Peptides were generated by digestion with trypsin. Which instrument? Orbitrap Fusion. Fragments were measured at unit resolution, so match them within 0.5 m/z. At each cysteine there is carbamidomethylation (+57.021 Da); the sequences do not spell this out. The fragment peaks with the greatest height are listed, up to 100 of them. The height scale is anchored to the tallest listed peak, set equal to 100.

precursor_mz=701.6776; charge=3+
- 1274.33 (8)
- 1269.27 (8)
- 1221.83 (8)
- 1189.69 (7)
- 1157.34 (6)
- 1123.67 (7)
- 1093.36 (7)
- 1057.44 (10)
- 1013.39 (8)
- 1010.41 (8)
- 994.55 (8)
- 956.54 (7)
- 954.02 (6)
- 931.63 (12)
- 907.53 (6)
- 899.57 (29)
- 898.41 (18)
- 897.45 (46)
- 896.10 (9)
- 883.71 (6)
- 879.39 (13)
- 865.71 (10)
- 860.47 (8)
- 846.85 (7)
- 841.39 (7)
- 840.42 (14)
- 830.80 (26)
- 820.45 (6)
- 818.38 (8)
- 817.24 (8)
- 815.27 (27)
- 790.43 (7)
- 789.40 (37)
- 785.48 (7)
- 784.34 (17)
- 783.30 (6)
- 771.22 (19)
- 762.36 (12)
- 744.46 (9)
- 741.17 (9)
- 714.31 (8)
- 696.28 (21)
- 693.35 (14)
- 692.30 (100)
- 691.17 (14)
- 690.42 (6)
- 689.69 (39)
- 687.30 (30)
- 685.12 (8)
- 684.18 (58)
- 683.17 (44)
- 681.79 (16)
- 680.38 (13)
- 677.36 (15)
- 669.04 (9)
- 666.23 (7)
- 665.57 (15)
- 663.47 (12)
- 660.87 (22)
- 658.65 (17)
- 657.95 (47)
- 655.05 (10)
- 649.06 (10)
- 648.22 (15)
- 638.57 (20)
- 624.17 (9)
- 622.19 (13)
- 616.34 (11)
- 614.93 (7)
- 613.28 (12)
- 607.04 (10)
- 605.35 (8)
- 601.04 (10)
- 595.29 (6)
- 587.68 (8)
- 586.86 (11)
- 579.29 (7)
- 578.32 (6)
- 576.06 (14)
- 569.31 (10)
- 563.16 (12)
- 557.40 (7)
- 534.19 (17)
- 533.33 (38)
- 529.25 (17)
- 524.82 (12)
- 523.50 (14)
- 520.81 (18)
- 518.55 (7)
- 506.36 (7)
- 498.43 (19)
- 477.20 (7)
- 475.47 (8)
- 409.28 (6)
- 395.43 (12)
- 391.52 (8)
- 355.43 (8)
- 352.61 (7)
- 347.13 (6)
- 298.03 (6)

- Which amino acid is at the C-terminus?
  Arginine (R)

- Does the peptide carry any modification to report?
  No modifications to list.

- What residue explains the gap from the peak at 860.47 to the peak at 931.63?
  It works out to 71.16, which fits alanine (A) (residue mass 71.04).

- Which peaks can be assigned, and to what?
  y5 = 533.33; y6 = 696.28; y7 = 783.30; y8 = 840.42; y9 = 897.45; y10 = 1057.44; y10^2 = 529.25; y11^2 = 586.86; y12^2 = 622.19; y13^2 = 657.95; y14^2 = 714.31; y16^2 = 820.45; b5 = 563.16; b7 = 789.40; b7^2 = 395.43; b8 = 860.47; b9 = 931.63; b13^2 = 660.87; y9-H2O = 879.39; b18-H2O^2 = 899.57; y5 iso1 = 534.19; b7 iso1 = 790.43; y8 iso1 = 841.39; y9 iso1 = 898.41

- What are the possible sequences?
  1. YKDGVLIAADCGGSYGSTLR, confident